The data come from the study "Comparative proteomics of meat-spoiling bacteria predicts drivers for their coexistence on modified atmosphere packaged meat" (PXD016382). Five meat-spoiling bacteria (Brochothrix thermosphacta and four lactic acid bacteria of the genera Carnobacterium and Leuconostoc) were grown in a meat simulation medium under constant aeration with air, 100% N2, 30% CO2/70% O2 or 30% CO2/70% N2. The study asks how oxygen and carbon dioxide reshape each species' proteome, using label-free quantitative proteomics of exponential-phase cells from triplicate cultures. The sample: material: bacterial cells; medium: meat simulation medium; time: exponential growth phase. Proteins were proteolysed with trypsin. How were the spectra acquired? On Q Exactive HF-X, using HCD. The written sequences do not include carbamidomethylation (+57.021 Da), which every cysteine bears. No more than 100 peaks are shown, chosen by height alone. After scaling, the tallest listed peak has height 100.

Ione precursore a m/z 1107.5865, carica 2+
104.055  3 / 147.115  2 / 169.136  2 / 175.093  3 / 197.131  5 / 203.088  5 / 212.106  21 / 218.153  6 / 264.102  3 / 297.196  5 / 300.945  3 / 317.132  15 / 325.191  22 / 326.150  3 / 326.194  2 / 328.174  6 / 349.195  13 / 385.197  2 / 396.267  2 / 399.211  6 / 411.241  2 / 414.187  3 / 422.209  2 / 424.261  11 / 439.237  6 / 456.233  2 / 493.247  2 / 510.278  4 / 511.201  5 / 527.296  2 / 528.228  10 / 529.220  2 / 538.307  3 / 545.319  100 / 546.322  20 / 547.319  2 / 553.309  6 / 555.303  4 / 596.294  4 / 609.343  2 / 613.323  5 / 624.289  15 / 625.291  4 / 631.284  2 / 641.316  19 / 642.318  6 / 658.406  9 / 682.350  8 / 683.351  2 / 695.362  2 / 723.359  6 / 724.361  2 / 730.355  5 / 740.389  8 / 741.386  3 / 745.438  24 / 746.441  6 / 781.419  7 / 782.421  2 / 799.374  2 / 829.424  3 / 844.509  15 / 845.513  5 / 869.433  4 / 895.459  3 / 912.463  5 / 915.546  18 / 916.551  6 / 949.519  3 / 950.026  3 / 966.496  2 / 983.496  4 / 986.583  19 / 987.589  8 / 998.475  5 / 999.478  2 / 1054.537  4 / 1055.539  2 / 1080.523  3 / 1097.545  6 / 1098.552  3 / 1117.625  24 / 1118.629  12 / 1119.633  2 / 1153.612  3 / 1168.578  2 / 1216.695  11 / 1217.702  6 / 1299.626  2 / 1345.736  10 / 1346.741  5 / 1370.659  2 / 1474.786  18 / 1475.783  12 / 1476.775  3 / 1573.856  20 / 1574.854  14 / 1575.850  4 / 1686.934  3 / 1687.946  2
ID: MANPNIVEEVMAAVSIPVMAK
Probability: 99%
Mods: none
Molecular formula: C96H164N24O29S3
Calculated mass: 2213.1258 Da
Intensity explained: 87%
Cleavages seen: 18 of 20
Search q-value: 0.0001
Protein match: Pyridoxal 5'-phosphate synthase subunit PdxS (pdxS, A0A1D2KR74)
Taxon: Brochothrix thermosphacta
Measured neutral mass: 2213.158 Da
Order taken from the database: M1-A2, P17-V18
Annotation: 545.319 y5, 745.438 y7, 1117.625 y11, 325.191 internal PNI, 212.106 internal NP, 1573.856 y15, 546.322 y5 isotope, 641.316 b6, 986.583 y10, 915.546 y9, 1474.786 y14, 844.509 y8, 624.289 b6-NH3, 317.132 b3, 1574.854 y15 isotope, 349.195 y3, 1118.629 y11 isotope, 1475.783 y14 isotope, 424.261 internal PNIV, 1216.695 y12, 1345.736 y13, 528.228 b5, 658.406 y6, 740.389 b7, 682.350 internal PNIVEE, 987.589 y10 isotope, 746.441 y7 isotope, 399.211 internal PVMA, 439.237 internal NPNI, 1097.545 b10, 723.359 b7-NH3, 1217.702 y12 isotope, 553.309 internal PNIVE, 642.318 b6 isotope, 916.551 y9 isotope, 218.153 y2, 328.174 internal PVM, 1346.741 y13 isotope, 511.201 b5-NH3, 203.088 b2, 197.131 internal PV, 998.475 b9, 613.323 a6, 845.513 y8 isotope, 625.291 b6-NH3 isotope, 1575.850 y15 2nd isotope, 869.433 b8, 326.150 internal NPN, 1476.775 y14 2nd isotope, 104.055 immonium M, 175.093 a2, 1080.523 b10-NH3, 1098.552 b10 isotope, 949.519 y18 2+, 741.386 b7 isotope, 1686.934 y16, 950.026 y18 2+ isotope, 414.187 b4, 326.194 internal PNI isotope, 999.478 b9 isotope, 1119.633 y11 2nd isotope, 147.115 y1, 1299.626 b12, 724.361 b7-NH3 isotope, 1687.946 y16 isotope, 1370.659 b13, 683.351 internal PNIVEE isotope, 169.136 internal PV-CO